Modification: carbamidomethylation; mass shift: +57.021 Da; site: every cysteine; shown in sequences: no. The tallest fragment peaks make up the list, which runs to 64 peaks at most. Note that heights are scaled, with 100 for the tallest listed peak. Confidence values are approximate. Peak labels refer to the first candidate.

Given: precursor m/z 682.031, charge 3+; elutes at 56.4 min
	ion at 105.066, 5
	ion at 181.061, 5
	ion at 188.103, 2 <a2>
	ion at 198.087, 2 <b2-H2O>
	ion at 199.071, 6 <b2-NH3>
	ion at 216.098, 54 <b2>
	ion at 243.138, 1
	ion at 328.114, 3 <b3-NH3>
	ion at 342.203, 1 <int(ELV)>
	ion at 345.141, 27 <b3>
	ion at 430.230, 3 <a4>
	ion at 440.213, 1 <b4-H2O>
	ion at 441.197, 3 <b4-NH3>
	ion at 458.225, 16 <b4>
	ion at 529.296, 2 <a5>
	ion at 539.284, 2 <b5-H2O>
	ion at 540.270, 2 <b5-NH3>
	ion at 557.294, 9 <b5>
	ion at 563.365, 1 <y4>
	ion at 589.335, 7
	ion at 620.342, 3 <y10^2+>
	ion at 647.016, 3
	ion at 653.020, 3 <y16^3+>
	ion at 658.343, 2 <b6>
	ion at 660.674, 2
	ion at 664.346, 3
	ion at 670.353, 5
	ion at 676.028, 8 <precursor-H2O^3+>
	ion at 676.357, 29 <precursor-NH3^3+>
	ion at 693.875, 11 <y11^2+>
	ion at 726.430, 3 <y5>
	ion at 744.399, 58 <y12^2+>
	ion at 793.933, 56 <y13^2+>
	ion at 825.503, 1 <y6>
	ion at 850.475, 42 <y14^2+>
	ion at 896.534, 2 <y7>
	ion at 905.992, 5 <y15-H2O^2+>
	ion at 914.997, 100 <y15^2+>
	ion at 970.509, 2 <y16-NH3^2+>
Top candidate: SQELVTFEDVAVYFIRK
Confidence in the match: almost certain
Modifications: none
Molecular formula: C95H146N22O28
Backbone bonds with an ion: 11 of 16
Residues the ladder does not order: E8-V10, F14-K17

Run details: The fragmentation method was HCD. These are synthetic peptides, not a digest.